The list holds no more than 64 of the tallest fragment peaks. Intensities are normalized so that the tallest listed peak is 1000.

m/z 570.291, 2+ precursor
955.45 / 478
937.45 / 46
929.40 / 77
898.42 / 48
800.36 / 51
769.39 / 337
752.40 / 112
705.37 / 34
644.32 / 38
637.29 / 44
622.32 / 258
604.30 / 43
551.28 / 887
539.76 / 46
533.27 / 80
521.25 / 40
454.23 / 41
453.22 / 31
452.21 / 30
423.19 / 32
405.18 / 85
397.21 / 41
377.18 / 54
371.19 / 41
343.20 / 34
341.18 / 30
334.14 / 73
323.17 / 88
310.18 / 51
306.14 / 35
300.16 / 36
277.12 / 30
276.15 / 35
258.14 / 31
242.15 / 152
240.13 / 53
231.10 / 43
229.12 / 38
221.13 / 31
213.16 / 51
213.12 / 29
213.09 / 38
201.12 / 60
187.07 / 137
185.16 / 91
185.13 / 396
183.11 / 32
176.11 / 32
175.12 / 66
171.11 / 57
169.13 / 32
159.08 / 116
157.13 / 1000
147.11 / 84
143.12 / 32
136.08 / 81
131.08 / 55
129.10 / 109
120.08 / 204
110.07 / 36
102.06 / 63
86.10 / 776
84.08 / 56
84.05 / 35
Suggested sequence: ALGEFAPGSYK
Estimated confidence: near certain, 99%
Other candidates: n/a
PTMs: none
Formula: C53H78N12O16
Monoisotopic mass: 1138.5659 Da
Bond coverage: 9 of 10
Stretches of unproven order: A1-L2
Explained peaks:
- imm(E-H2O), 84.05
- imm(K-NH3), 84.08
- imm(L/I), 86.10
- imm(E), 102.06
- imm(F), 120.08
- y1-H2O, 129.10
- imm(Y), 136.08
- int. LG-CO, 143.12
- y1, 147.11
- a2, 157.13
- int. GE-CO, 159.08
- int. LG, 171.11
- b2, 185.13
- int. GE, 187.07
- b3, 242.15
- y5^2, 276.15
- int. EF, 277.12
- int. LGE, 300.16
- y2, 310.18
- int. GEF, 334.14
- a4, 343.20
- b4, 371.19
- y3, 397.21
- int. GEFA, 405.18
- y4, 454.23
- y5-H2O, 533.27
- y5, 551.28
- y6-H2O, 604.30
- y6, 622.32
- y7, 769.39
- y8, 898.42
- y9-H2O, 937.45
- y9, 955.45

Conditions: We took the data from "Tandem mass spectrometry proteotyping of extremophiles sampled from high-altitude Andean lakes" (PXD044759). Experimental condition: organism: unclassified Chromatiaceae bacterium; strain: isolate SS13; material: cells. Peptides were generated by digestion with trypsin. Spectra from Q Exactive HF.